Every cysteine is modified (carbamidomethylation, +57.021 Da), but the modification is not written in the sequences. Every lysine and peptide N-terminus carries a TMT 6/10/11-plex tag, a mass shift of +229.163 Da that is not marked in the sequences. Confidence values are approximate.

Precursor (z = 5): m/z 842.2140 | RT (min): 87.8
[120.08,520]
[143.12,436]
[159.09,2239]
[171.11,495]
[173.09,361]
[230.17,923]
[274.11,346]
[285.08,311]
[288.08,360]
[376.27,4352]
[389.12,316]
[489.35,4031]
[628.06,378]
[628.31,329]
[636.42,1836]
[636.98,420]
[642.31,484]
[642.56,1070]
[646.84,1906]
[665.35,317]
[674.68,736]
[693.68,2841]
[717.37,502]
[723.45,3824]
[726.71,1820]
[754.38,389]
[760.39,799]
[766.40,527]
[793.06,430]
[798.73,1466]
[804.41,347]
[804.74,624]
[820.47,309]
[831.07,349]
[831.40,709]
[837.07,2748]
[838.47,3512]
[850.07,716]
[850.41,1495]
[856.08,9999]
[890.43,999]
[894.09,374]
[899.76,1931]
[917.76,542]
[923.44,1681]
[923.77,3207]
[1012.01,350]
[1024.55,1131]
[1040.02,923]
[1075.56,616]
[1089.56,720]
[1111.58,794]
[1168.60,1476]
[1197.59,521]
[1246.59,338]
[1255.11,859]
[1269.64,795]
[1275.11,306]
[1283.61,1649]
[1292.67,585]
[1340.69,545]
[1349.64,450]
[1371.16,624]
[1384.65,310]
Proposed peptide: ADRAGVLAGHDNRVSCLGVTDDGMAVATGSWDSFLK
Reliability: 0.99
Molecular formula: C174[13C]8H290N50[15N]2O58S2 | Theoretical neutral mass: 4206.0992 Da | Intensity explained: 83% | Bond coverage: 21 of 35 | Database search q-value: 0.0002 | Species: Mus musculus
Interpreted peaks:
120.08: immonium F
143.12: internal-LG-CO
159.09: immonium W
171.11: internal-LG
173.09: internal-AT
230.17: whole tag
274.11: internal-SW
288.08: internal-DDG
376.27: y1
389.12: internal-TDDG
489.35: y2
636.42: y3
636.98: b16+++
646.84: b11++
674.68: b17+++
693.68: b18+++
723.45: y4
726.71: b19+++
760.39: b20+++
798.73: b21+++
820.47: y5-H2O
837.07: b22+++
838.47: y5
856.08: b23+++
899.76: b24+++
923.44: b25+++
923.77: b25+++ isotope
1024.55: y6
1040.02: b18++
1089.56: b19++
1111.58: y7
1168.60: y8
1197.59: b21++
1246.59: b22-NH3++
1255.11: b22++
1269.64: y9
1283.61: b23++
1292.67: b11
1340.69: y10
1384.65: b25++

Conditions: The sample was prepared from Mus musculus. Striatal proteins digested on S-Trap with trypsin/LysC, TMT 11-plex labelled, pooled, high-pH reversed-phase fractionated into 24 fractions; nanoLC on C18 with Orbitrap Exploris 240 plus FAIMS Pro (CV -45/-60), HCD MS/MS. Digestion was done with trypsin. How were the spectra acquired? On Orbitrap Exploris 240, using HCD.